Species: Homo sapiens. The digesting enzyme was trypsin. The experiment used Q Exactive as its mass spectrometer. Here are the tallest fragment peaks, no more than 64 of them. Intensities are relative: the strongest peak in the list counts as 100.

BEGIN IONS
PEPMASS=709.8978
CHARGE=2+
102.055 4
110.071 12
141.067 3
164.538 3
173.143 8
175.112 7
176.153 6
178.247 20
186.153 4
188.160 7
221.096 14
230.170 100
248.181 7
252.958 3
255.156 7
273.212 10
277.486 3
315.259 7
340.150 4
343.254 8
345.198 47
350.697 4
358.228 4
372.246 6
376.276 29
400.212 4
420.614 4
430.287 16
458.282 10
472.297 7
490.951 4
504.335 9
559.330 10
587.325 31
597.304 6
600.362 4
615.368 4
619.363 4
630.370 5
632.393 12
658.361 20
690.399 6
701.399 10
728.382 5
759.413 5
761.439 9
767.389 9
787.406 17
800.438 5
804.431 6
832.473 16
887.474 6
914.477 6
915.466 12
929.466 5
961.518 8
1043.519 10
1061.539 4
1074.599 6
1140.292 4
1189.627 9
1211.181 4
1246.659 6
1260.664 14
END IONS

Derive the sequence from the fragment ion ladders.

A neutral mass of 1417.781 Da follows from the precursor at m/z 709.8978 with charge 2+.

Series: y; read from: C-terminus; start: water plus a proton (19.018):
y1 376.276: +357.258 = K(+229.16)
y2 504.335: +128.059 = Q
y3 632.393: +128.058 = Q
y4 761.439: +129.046 = E
y5 832.473: +71.034 = A
y6 961.518: +129.045 = E
y7 1074.599: +113.081 = L/I
Step from the final y ion to the whole peptide (MH+): 344.19 = D with the terminal +229.16

b ladder from the N-terminus, baseline proton = 1.007:
b1 345.198: +344.191 = D with the terminal +229.16
b2 458.282: +113.084 = L/I
b3 587.325: +129.043 = E
b4 658.361: +71.036 = A
b5 787.406: +129.045 = E
b6 915.466: +128.060 = Q
b7 1043.519: +128.053 = Q
MH+ minus water minus the last b ion: 357.26 = K(+229.16)

The matched peptide is (tmt)-DLEAEQQK(tmt), calculated mass 1417.782 Da. The masses do not tell L from I, so that choice is not read from the ladders.

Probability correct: 99%
Fragment annotation: E immonium = 102.06, tag ion = 230.17, b1 = 345.20, y1 = 376.28, a2 = 430.29, b2 = 458.28, y2 = 504.34, a3 = 559.33, b3 = 587.33, y3-NH3 = 615.37, a4 = 630.37, y3 = 632.39, b4 = 658.36, a5 = 759.41, y4 = 761.44, b5 = 787.41, y5 = 832.47, a6 = 887.47, b6 = 915.47, y6 = 961.52, b7 = 1043.52, y7 = 1074.60